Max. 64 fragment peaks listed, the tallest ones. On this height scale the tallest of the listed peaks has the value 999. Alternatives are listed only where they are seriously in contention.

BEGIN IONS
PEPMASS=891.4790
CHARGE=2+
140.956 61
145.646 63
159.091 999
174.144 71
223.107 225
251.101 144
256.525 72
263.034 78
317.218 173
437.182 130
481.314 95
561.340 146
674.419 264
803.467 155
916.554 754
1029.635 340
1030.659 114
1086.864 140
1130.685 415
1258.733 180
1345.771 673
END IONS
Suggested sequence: SYWSQTILEILMGLK (prob. 0.99)
Explained intensity: 87%
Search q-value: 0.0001
From protein: Histone acetyltransferase KAT5 (KAT5, Q92993)
Location: 416-430
Organism: Homo sapiens
Measured neutral mass: 1780.943 Da
Stretches of unproven order: S1-Y2, L11-M12, G13-K15
Peak annotations:
ion	m/z
Imm-W	159.09
a2	223.11
b2	251.10
y3	317.22
b3	437.18
y5	561.34
y6	674.42
y7	803.47
y8	916.55
y9	1029.64
y10	1130.69
y11	1258.73
y12	1345.77

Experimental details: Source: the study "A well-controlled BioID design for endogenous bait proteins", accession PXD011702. The sample was sourced from Homo sapiens. HCT116 cells, doxorubicin 1 µM and biotin 50 µM for 24 h, RIPA lysis, streptavidin bead enrichment of biotinylated proteins, on-bead trypsin digestion, label-free LC-MS/MS on Q Exactive (HCD). Proteins were subjected to digestion with trypsin. The instrument in this experiment was Q Exactive. Fragments with a clear isotope pattern were recalculated as singly charged ions.